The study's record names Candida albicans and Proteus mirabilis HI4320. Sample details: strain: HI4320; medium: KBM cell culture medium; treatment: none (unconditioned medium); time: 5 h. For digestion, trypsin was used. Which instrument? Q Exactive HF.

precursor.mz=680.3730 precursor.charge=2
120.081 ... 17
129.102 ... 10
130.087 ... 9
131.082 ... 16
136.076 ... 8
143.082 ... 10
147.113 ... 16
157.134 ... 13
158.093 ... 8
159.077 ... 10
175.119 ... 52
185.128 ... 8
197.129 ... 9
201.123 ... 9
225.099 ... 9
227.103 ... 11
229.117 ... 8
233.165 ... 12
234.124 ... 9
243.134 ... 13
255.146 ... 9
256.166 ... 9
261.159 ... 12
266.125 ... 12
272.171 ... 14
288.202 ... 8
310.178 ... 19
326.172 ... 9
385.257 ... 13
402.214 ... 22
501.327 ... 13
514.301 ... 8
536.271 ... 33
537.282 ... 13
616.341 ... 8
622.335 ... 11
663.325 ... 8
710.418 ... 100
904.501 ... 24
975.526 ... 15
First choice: AALEAGHPVELPR, confident, 99%
Modified residues: none
Mass error: +0.6 ppm
Intensity explained: 55%
Organism: Proteus mirabilis
Residues whose order the peaks leave open: G6-H7, P8-V9
Fragment ions: 175.119 y1+, 272.171 y2+, 385.257 y3+, 514.301 y4+, 710.418 y6+, 904.501 y8+, 975.526 y9+, 143.082 b2+, 256.166 b3+, 158.093 y1-NH3+, 255.146 y2-NH3+, 157.134 internal AL-CO, 185.128 internal AL, 197.129 internal PV, 201.123 internal VE-CO, 229.117 internal VE, 243.134 internal LE, 266.125 internal AGH, 326.172 internal PVE